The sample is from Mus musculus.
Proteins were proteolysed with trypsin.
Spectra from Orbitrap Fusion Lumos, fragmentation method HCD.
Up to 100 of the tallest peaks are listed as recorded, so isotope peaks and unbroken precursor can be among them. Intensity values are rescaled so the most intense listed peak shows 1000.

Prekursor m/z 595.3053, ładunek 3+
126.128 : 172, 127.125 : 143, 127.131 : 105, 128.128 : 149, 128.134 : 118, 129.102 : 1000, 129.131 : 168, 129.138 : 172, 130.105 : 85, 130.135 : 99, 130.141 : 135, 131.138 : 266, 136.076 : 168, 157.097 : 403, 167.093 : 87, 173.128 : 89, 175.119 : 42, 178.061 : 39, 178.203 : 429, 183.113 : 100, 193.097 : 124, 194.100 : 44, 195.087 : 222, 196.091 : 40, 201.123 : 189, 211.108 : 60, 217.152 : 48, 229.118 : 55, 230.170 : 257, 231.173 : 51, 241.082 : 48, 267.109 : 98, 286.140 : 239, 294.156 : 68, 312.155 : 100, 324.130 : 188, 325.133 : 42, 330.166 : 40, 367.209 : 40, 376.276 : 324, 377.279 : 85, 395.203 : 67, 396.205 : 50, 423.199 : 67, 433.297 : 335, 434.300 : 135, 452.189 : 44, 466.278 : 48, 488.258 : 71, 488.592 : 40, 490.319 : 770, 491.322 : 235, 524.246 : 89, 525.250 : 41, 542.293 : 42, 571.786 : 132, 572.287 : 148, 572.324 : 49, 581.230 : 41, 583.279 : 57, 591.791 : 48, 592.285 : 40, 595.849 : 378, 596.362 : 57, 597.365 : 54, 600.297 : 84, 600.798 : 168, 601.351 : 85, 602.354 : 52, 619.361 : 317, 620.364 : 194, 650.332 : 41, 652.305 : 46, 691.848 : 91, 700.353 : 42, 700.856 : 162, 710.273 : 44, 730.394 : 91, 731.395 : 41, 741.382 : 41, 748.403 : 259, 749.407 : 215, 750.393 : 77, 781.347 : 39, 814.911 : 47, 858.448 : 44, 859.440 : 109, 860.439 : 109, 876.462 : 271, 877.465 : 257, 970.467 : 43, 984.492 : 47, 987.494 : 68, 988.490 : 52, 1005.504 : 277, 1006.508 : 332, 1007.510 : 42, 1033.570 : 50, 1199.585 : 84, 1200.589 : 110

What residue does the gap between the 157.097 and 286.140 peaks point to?
Spacing 129.043 -> glutamate (E), residue mass 129.043.

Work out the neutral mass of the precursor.
1782.894 Da [(m/z − 1.00728) × 3].

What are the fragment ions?
126.128 (reporter ion); 127.125 (reporter ion); 127.131 (reporter ion); 128.128 (reporter ion); 128.134 (reporter ion); 129.131 (reporter ion); 129.138 (reporter ion); 130.135 (reporter ion); 130.141 (reporter ion); 131.138 (reporter ion); 157.097 (b2); 167.093 (GH-CO internal); 173.128 (VT-CO internal); 183.113 (VT-H2O internal); 195.087 (GH internal); 196.091 (GH internal isotope); 201.123 (VT internal); 211.108 (VE-H2O internal); 217.152 (y2^2+); 229.118 (VE internal); 230.170 (tag ion); 231.173 (tag ion isotope); 267.109 (HE internal); 286.140 (b3); 294.156 (VGH internal); 312.155 (EVT-H2O internal); 324.130 (GHE internal); 325.133 (GHE internal isotope); 330.166 (EVT internal); 376.276 (y1); 377.279 (y1 isotope); 395.203 (TVGH internal); 423.199 (VGHE internal); 433.297 (y2); 434.300 (y2 isotope); 452.189 (GHEQ internal); 490.319 (y3); 491.322 (y3 isotope); 571.786 (y8^2+); 572.287 (y8^2+ isotope); 583.279 (b11^2+); 600.297 (y9^2+); 601.351 (y4-H2O); 602.354 (y4-H2O isotope); 619.361 (y4); 620.364 (y4 isotope); 691.848 (y11-NH3^2+); 700.353 (y11^2+); 730.394 (y5-H2O); 731.395 (y5-H2O isotope); 741.382 (y12-NH3^2+); 748.403 (y5); 749.407 (y5 isotope); 858.448 (y6-H2O); 859.440 (y6-NH3); 860.439 (y6-NH3 isotope); 876.462 (y6); 877.465 (y6 isotope); 987.494 (y7-H2O); 988.490 (y7-H2O isotope); 1005.504 (y7); 1006.508 (y7 isotope); 1007.510 (y7 2nd isotope); 1199.585 (y9); 1200.589 (y9 isotope)

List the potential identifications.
{"GVEVTVGHEQEEGGK[+229.1629]": 0.99}

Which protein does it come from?
Glutamine amidotransferase-like class 1 domain-containing protein 3, mitochondrial (Gatd3, Q9D172), residues 187 to 201 (shared; other genes: 1).

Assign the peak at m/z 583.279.
The signal at m/z 583.279 corresponds to b11^2+, namely the first 11 residues (GVEVTVGHEQE), charge 2+.

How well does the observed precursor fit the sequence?
Since the calculated m/z is 595.3056, the error works out to -0.6 ppm.